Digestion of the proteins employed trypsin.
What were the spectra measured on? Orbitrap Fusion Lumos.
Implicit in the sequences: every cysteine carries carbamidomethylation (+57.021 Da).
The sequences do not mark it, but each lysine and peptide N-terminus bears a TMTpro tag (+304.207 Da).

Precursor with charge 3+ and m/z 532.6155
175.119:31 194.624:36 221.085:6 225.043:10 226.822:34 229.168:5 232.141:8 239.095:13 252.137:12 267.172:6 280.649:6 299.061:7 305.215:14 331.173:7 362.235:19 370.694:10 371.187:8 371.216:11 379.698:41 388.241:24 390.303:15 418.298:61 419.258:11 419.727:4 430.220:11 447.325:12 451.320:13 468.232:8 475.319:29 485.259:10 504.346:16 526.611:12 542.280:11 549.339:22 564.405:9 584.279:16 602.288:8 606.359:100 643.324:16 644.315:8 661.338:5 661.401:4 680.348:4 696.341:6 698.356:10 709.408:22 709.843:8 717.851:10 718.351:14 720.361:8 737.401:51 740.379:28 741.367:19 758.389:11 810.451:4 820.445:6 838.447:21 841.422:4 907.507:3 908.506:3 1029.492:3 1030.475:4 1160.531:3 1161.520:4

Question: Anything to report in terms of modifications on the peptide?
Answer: Yes. The peptide carries the following: deamidation on N9.

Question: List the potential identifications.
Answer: LMGMTPTGN[+0.9840]GRR
Confidence: 99%
Also possible: none found

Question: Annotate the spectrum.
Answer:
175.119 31 y1
194.624 36 y3²⁺
221.085 6 unassigned
225.043 10 unassigned
226.822 34 unassigned
229.168 5 unassigned
232.141 8 unassigned
239.095 13 unassigned
252.137 12 y4²⁺
267.172 6 unassigned
280.649 6 y5²⁺
299.061 7 unassigned
305.215 14 whole tag
331.173 7 y6²⁺
362.235 19 unassigned
370.694 10 y7-H2O²⁺
371.187 8 y7-NH3²⁺
371.216 11 y3-NH3
379.698 41 y7²⁺
388.241 24 y3
390.303 15 a1
418.298 61 b1
419.258 11 unassigned
419.727 4 unassigned
430.220 11 y8²⁺
447.325 12 unassigned
451.320 13 unassigned
468.232 8 unassigned
475.319 29 unassigned
485.259 10 y4-H2O
504.346 16 unassigned
526.611 12 precursor-H2O³⁺
542.280 11 unassigned
549.339 22 b2
564.405 9 unassigned
584.279 16 internal-PTGN[+0.9840]GR
602.288 8 unassigned
606.359 100 b3
643.324 16 y6-H2O
644.315 8 y6-NH3
661.338 5 y6
661.401 4 unassigned
680.348 4 unassigned
696.341 6 unassigned
698.356 10 unassigned
709.408 22 a4
709.843 8 unassigned
717.851 10 unassigned
718.351 14 unassigned
720.361 8 unassigned
737.401 51 b4
740.379 28 y7-H2O
741.367 19 y7-NH3
758.389 11 y7
810.451 4 a5
820.445 6 b5-H2O
838.447 21 b5
841.422 4 y8-H2O
907.507 3 unassigned
908.506 3 unassigned
1029.492 3 y10-H2O
1030.475 4 y10-NH3
1160.531 3 y11-H2O
1161.520 4 y11-NH3

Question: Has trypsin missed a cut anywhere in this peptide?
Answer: Yes, 1; the enzyme did not cut after R11.

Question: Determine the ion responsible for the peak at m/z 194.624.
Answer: m/z: 194.624 | Ion: y3²⁺ | Description: the last 3 residues (GRR), charge 2+